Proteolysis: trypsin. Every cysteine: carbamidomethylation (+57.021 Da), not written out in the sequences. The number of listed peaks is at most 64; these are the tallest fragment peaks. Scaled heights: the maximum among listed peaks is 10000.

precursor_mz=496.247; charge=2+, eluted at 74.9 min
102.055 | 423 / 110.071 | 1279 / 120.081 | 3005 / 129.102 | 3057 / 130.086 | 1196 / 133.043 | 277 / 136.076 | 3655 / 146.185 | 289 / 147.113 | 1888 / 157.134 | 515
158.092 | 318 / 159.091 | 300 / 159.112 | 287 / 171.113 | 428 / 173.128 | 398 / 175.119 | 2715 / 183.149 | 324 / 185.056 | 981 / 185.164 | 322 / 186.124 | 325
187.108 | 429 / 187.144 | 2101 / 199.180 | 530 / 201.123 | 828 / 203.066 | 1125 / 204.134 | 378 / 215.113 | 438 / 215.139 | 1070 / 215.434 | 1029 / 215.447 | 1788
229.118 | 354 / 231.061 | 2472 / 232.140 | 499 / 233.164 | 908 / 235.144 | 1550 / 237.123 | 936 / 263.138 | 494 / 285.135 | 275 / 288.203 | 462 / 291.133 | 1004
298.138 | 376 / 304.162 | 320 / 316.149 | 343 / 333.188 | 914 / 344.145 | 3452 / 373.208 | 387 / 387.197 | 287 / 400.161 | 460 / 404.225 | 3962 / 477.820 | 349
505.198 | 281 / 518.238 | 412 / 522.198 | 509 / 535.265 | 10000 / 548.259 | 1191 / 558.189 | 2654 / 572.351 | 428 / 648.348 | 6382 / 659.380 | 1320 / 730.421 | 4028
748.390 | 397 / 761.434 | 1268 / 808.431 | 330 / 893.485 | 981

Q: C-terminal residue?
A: R (arginine).

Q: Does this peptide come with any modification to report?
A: The answer is no.

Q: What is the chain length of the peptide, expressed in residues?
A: 9 residues long.

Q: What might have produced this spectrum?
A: DDLIMATGR - 99%

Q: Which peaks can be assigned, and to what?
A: 158.092 [y1-NH3] | 175.119 [y1] | 201.123 [DL-CO internal] | 203.066 [a2] | 215.113 [y2-NH3] | 229.118 [DL internal] | 231.061 [b2] | 232.140 [y2] | 316.149 [a3] | 333.188 [y3] | 344.145 [b3] | 387.197 [y4-NH3] | 404.225 [y4] | 518.238 [y5-NH3] | 535.265 [y5] | 648.348 [y6] | 761.434 [y7]

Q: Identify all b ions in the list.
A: b2 and b3.